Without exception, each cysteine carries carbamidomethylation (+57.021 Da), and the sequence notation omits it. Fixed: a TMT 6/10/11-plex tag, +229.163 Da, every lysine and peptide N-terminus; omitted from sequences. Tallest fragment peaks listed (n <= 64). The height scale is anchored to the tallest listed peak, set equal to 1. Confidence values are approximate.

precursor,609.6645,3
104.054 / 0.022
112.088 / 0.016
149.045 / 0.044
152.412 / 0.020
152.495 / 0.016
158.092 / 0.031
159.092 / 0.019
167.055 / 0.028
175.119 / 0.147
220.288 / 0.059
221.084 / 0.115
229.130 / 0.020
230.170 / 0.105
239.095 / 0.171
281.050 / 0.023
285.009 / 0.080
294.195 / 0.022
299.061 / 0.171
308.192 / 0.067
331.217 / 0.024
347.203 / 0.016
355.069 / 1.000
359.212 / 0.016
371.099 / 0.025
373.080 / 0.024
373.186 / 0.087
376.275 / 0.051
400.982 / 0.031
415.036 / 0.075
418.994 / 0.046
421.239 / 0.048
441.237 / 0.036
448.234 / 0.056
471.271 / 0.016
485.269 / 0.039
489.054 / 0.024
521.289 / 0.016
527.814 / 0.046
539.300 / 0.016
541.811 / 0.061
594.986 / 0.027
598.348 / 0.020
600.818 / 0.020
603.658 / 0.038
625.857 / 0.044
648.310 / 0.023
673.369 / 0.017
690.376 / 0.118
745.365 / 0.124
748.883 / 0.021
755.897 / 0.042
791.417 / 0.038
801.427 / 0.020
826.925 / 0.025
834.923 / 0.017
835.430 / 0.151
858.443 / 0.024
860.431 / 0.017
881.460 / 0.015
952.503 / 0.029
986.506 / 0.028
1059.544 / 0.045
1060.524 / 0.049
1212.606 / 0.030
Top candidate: TQRPEGAIPAEMAAR (near certain)
Molecular formula: C74[13C]4H132N23[15N]O24S | Calculated mass: 1825.9672 Da | Share of listed intensity explained: 35% | Bonds covered: 11 of 14 | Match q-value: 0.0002 | Neutral mass: 1825.972 Da | Order not shown by the fragments: Q2-R3, P4-E5, G6-A7
What each peak is:
m/z 175.119: y(1)
m/z 745.365: y(7)
m/z 690.376: b(11)++
m/z 230.170: intact tag
m/z 373.186: y(7)++
m/z 308.192: b(3)++
m/z 541.811: b(8)++
m/z 448.234: y(4)
m/z 421.239: b(5)++
m/z 625.857: b(10)++
m/z 755.897: b(12)++
m/z 485.269: b(7)++
m/z 603.658: prec-H2O+++
m/z 791.417: b(13)++
m/z 441.237: b(6)-NH3++
m/z 158.092: y(1)-NH3
m/z 1212.606: y(12)
m/z 952.503: b(7)-NH3
m/z 986.506: y(10)
m/z 858.443: y(8)
m/z 331.217: b(1)
m/z 648.310: y(6)
m/z 104.054: M immonium
m/z 748.883: y(14)++
m/z 229.130: y(2)-NH3
m/z 598.348: b(3)-NH3
m/z 112.088: R-NH3 immonium
m/z 881.460: b(6)-NH3

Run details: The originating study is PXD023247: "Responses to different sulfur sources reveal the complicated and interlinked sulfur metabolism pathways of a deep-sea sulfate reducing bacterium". Species: Oceanidesulfovibrio marinus. Experimental condition: run type: fraction series; strain: CS1; material: cells. Enzymatic digestion was performed using trypsin. The fragmentation method was HCD, and the measurements were made on Q Exactive Plus.